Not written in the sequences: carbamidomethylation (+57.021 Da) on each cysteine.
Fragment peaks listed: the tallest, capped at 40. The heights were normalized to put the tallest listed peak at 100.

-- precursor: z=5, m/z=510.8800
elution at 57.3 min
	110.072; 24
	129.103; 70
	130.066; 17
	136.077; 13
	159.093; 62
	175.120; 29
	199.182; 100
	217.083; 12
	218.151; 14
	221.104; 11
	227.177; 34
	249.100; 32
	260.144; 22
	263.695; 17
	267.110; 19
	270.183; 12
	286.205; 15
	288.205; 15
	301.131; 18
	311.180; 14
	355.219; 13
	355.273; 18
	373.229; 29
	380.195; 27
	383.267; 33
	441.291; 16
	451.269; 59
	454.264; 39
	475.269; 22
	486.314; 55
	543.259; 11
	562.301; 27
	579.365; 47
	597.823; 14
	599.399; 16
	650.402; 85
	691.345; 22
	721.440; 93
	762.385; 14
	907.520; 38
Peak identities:
ion	m/z
y1	175.120
y2	288.205
y3	451.269
y4	579.365
y5	650.402
y6	721.440
y7	907.520
y7++	454.264
y9++	562.301
y10++	597.823
b2	260.144
b3	373.229
b4	486.314
b5	599.399
b3-H2O	355.219
int. LI-CO	199.182
int. SE	217.083
int. LI	227.177
int. EH-H2O	249.100
int. EH	267.110
int. HY	301.131
int. KLI	355.273
int. LEH	380.195
int. LEHY	543.259
imm. H	110.072
imm. Y	136.077
imm. W	159.093
Sequence: MKLIILEHYSQASEWAAKYIR
Reliability: 0.99
Other candidates: none close
From protein: Glucosamine-6-phosphate deaminase 1 (GNPDA1, P46926)
Location: 1-21
Protein's organism: Homo sapiens
Order taken from the database: M1-K2, L6-Q11, S13-E14

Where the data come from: The biological material was derived from Homo sapiens. Enzyme used for proteolysis: trypsin. Precursor fragmentation: HCD.